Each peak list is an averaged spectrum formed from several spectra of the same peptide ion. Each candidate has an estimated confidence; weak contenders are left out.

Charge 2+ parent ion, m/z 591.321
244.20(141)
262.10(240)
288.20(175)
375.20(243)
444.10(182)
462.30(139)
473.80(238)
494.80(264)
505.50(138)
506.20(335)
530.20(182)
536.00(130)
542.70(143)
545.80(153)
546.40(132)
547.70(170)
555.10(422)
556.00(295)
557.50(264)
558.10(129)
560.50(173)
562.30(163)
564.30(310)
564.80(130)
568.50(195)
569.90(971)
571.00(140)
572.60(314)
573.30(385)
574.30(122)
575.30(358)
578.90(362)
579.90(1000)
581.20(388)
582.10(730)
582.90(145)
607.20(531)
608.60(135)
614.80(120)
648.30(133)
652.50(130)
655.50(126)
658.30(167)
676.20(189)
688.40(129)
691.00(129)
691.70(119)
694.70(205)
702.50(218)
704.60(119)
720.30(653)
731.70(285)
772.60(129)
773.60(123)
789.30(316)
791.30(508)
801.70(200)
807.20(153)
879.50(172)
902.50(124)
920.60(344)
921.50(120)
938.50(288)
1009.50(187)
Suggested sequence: TAAFALTMLSR (0.99)
Mods: none
Chemical formula: C52H88N14O15S
Theoretical neutral mass: 1180.6274 Da
Backbone bonds with an ion: 8 of 10
Source protein: ATP-dependent RNA helicase dbp5 (dbp5, Q09747)
Position in protein: 167-177
Order not fixed by the main ion series: T1-A2, S10-R11
Assigned peaks:
262.10 → y2
375.20 → y3
444.10 → b5-H2O
462.30 → b5
506.20 → y4
575.30 → b6
582.10 → prec-H2O++
607.20 → y5
658.30 → b7-H2O
720.30 → y6
791.30 → y7
902.50 → b9-H2O
938.50 → y8
1009.50 → y9

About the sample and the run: This one is from Schizosaccharomyces pombe. MS2 fragmentation method: CID. Fragment m/z values are accurate only to about 0.5.